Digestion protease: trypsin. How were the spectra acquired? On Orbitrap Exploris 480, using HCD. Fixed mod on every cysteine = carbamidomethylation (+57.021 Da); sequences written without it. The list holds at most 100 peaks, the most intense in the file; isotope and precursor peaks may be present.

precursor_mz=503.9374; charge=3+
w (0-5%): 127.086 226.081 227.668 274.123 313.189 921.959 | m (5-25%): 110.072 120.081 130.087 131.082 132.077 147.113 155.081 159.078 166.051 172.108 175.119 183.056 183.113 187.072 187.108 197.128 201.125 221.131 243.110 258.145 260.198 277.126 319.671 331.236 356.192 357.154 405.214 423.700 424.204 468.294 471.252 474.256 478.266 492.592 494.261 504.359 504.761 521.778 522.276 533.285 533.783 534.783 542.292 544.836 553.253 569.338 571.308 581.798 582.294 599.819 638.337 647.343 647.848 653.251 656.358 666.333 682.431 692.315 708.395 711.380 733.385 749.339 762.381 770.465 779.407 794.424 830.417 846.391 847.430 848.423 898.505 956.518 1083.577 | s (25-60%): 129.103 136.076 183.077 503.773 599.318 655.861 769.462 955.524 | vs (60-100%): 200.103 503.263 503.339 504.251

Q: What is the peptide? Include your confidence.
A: AQINQGESITHALK (confidence 0.99)

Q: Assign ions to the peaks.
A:
| m/z | ion |
|---|---|
| 110.07 | immonium H |
| 129.10 | y1-H2O+ |
| 130.09 | y1-NH3+ |
| 147.11 | y1+ |
| 159.08 | int GE-CO |
| 172.11 | a2+ |
| 183.08 | b2-NH3+ |
| 183.11 | int SI-H2O |
| 187.07 | int GE |
| 200.10 | b2+ |
| 201.13 | int SI |
| 243.11 | int NQ |
| 260.20 | y2+ |
| 313.19 | b3+ |
| 331.24 | y3+ |
| 356.19 | int QIN |
| 468.29 | y4+ |
| 478.27 | y9++ |
| 533.29 | y10-H2O++ |
| 533.78 | y10-NH3++ |
| 542.29 | y10++ |
| 569.34 | y5+ |
| 599.32 | y11++ |
| 599.82 | y11++ 13C |
| 647.34 | y12-NH3++ |
| 647.85 | y12-NH3++ 13C |
| 655.86 | y12++ |
| 656.36 | y12++ 13C |
| 682.43 | y6+ |
| 711.38 | y13-NH3++ |
| 769.46 | y7+ |
| 770.47 | y7+ 13C |
| 898.51 | y8+ |
| 955.52 | y9+ |
| 1083.58 | y10+ |

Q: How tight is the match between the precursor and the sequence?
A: Calculation gives m/z 503.9388, hence an error of -2.9 ppm.

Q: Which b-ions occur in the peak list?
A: b2 and b3.

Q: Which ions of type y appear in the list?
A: y1, y2, y3, y4, y5, y6, y7, y8, y9, y10, y11 and y12.

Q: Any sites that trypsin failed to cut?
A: No, none.